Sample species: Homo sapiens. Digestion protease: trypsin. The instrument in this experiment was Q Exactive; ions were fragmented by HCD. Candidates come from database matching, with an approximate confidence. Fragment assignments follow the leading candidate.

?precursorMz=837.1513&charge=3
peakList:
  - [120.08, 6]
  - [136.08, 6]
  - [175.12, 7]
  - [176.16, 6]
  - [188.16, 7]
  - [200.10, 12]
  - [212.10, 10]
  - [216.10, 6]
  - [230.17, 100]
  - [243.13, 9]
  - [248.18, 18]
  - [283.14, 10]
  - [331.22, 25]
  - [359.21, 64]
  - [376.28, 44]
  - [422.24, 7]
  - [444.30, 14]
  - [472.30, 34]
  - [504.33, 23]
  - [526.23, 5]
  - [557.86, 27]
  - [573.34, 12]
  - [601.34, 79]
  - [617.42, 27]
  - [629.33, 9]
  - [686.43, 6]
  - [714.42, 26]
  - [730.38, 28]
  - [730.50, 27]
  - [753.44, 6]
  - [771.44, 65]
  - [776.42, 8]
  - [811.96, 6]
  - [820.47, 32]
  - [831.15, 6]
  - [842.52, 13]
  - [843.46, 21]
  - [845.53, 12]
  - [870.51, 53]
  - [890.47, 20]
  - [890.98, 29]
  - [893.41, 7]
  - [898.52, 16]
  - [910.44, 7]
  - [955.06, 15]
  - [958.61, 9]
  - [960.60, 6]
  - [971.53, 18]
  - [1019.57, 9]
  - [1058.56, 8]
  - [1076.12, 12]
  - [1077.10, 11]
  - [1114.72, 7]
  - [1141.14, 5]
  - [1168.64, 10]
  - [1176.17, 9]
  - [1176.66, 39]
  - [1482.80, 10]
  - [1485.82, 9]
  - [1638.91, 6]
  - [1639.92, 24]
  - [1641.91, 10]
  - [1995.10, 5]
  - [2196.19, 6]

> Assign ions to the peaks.
200.10 is AQ internal, 212.10 is PN internal, 230.17 is tag ion, 243.13 is IE internal, 283.14 is PNA internal, 331.22 is a1, 359.21 is b1, 376.28 is y1, 444.30 is a2, 472.30 is b2, 504.33 is y2, 526.23 is PNAQD internal, 557.86 is y7++, 573.34 is a3, 601.34 is b3, 617.42 is y3, 686.43 is a4, 714.42 is b4, 730.50 is y4, 753.44 is b5-H2O, 771.44 is b5, 776.42 is b12++, 811.96 is y12-NH3++, 820.47 is y12++, 831.15 is precursor-H2O+++, 845.53 is y5, 870.51 is b6, 890.47 is b14++, 890.98 is b14++ isotope, 898.52 is y14++, 955.06 is y15++, 958.61 is y6, 1019.57 is y16++, 1076.12 is y17++, 1114.72 is y7, 1639.92 is y12

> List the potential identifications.
(tmt)-EIEIGVPNAQDRLDILQK(tmt)
Certainty: confident, 99%

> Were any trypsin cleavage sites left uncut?
The enzyme failed to cut after R12, giving a count of 1.

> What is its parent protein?
ATPase family gene 2 protein homolog A (AFG2A, Q8NB90), residues 518 to 535.

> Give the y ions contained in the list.
y1, y2, y3, y4, y5, y6, y7, y12, y14, y15, y16 and y17.